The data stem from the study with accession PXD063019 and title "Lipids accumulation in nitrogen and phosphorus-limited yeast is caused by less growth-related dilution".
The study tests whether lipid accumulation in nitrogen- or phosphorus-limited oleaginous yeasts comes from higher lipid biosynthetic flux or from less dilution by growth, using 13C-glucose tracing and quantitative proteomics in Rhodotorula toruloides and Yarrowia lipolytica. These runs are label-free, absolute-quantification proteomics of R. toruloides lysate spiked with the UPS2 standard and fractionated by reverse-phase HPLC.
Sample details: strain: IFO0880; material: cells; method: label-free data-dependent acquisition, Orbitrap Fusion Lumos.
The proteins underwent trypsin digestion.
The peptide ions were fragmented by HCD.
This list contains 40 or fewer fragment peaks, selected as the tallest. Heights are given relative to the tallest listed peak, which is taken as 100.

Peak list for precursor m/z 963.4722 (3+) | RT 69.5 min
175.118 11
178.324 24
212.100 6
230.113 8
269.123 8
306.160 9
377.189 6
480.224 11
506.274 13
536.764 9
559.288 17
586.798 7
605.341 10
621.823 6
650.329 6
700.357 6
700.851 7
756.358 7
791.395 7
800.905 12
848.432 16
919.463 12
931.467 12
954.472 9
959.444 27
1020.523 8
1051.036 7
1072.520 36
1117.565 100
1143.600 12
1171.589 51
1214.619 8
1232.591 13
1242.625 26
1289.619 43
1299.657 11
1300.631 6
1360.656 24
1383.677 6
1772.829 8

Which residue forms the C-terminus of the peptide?
Arginine, written R.

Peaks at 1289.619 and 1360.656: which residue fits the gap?
The spacing of 71.037 matches alanine (A), whose residue mass is 71.037.

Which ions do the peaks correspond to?
  175.118 y1
  212.100 int. TQ-18
  230.113 int. TQ
  306.160 y2
  377.189 b3
  480.224 b8^2+
  506.274 y4
  536.764 b9^2+
  559.288 y10^2+
  605.341 y5
  621.823 b11^2+
  650.329 b12^2+
  700.851 b13^2+
  756.358 b14-17^2+
  791.395 b15-18^2+
  848.432 y7
  919.463 y8
  959.444 b8
  1020.523 y9
  1072.520 b9
  1117.565 y10
  1143.600 a10
  1171.589 b10
  1232.591 y11
  1242.625 b11
  1289.619 y12
  1299.657 b12
  1360.656 y13
  1383.677 b13-17

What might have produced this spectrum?
RGYPVSC[Nethylmaleimide]ALVAGTQAGDPTANEVTVMR
Estimated probability: 0.99
Next best: -

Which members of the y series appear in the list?
y1, y2, y4, y5, y7, y8, y9, y10, y11, y12 and y13.

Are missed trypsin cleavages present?
After R1; 1 in total.